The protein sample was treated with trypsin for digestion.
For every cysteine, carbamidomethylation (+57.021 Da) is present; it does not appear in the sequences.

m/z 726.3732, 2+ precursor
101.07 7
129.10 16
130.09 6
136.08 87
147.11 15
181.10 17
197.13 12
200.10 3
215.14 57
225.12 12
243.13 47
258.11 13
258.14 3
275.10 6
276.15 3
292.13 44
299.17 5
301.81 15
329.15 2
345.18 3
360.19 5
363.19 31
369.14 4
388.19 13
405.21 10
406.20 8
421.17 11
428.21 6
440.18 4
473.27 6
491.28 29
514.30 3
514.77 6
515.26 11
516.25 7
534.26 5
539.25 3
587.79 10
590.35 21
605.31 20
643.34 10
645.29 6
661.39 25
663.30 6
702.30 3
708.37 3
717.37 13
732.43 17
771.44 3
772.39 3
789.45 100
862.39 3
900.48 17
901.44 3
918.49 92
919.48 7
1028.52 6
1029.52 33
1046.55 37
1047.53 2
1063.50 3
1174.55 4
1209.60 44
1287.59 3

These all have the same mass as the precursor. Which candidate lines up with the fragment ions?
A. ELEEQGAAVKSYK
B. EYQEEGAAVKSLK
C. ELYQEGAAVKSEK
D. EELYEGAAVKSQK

Best fit: C
Matched b and y ions per candidate: 4 for A, 2 for B, 17 for C and 1 for D.

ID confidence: 0.99
Interpreted peaks: 101.07: Q immonium | 129.10: y1-H2O | 130.09: y1-NH3 | 136.08: Y immonium | 147.11: y1 | 200.10: int(GAA) | 215.14: a2 | 225.12: b2-H2O | 243.13: b2 | 258.11: int(QE) | 258.14: y2-H2O | 276.15: y2 | 292.13: int(YQ) | 299.17: int(GAAV) | 329.15: int(EGAA) | 345.18: y3-H2O | 363.19: y3 | 388.19: b3-H2O | 405.21: int(LYQ) | 406.20: b3 | 421.17: int(YQE) | 473.27: y4-H2O | 491.28: y4 | 514.77: y10-H2O++ | 515.26: y10-NH3++ | 516.25: b4-H2O | 534.26: b4 | 590.35: y5 | 605.31: y11++ | 645.29: b5-H2O | 661.39: y6 | 663.30: b5 | 702.30: b6-H2O | 717.37: precursor-H2O++ | 732.43: y7 | 771.44: y8-H2O | 789.45: y8 | 862.39: b8 | 900.48: y9-H2O | 918.49: y9 | 1029.52: y10-NH3 | 1046.55: y10 | 1209.60: y11